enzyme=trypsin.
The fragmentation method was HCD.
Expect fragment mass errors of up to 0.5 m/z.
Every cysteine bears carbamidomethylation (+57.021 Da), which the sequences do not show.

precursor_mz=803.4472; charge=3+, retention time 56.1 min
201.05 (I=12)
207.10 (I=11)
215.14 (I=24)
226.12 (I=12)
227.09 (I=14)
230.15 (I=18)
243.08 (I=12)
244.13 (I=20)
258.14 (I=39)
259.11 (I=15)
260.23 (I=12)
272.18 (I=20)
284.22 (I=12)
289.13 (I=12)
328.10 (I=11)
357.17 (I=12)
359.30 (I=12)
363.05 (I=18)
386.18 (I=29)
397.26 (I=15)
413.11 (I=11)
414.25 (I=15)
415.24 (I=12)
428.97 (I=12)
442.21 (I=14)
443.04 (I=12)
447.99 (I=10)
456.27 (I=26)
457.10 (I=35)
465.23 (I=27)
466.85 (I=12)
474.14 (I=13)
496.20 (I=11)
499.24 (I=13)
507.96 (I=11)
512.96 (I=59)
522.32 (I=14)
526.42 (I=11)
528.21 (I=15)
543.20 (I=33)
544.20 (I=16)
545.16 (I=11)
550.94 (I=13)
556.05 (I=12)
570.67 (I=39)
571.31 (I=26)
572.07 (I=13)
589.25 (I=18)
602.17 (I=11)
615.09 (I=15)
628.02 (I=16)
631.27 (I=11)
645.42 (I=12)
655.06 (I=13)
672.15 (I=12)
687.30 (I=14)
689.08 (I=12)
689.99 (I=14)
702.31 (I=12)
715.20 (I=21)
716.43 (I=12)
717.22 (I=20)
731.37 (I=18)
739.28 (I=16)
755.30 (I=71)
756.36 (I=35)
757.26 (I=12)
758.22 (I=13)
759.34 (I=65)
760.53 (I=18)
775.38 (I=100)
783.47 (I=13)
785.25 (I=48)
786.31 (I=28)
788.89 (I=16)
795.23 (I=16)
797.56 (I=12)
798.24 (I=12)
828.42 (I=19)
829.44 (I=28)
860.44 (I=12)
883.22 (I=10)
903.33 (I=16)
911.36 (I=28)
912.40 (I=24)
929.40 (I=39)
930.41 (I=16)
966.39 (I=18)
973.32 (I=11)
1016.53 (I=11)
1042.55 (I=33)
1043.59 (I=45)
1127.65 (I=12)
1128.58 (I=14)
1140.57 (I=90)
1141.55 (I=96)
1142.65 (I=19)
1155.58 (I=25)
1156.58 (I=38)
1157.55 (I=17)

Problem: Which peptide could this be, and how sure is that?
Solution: RFWPGALTLILPCKPDALSPR
Match confidence: 99%

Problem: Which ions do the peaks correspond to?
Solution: 1140.57 is y10; 755.30 is y7; 1043.59 is y9; 570.67 is y10(2+); 929.40 is b8; 756.36 is y7 13C; 1042.55 is b9; 543.20 is y5; 911.36 is y17(2+) or b8-18; 465.23 is b8(2+); 1155.58 is b10; 715.20 is b6; 272.18 is y2 or y5(2+); 828.42 is b7; 930.41 is b8 13C; 687.30 is a6; 883.22 is y16(2+)

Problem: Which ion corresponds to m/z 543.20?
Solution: The annotation at m/z 543.20 is y5, which stands for the last 5 residues (ALSPR), charge 1+.

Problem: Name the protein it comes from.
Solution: Threonylcarbamoyl-AMP synthase (ywlC, P39153), residues 96 to 116.